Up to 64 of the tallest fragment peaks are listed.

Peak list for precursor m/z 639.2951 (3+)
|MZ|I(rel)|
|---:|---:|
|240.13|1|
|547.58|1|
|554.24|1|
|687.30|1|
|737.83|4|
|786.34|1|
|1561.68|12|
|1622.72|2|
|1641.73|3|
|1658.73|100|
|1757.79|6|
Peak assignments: {"737.83": "y13++", "1561.68": "y14", "1658.73": "y15", "1757.79": "y16", "1641.73": "y15-NH3", "240.13": "b3-H2O"}
Candidate: ASVPSGASTGEHEAW[Dioxidation]ELR (prob. 30%)
Neutral mass: 1914.863 Da

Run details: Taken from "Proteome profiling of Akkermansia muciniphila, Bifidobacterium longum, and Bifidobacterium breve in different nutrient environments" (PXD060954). Organism(s): Akkermansia muciniphila ATCC BAA-835. Conditions of this sample: strain: ATCC BAA-835; treatment: monoculture; medium: BHI base medium; material: cell pellet; time: 24 h. The digestion used trypsin. MS instrument: timsTOF Pro.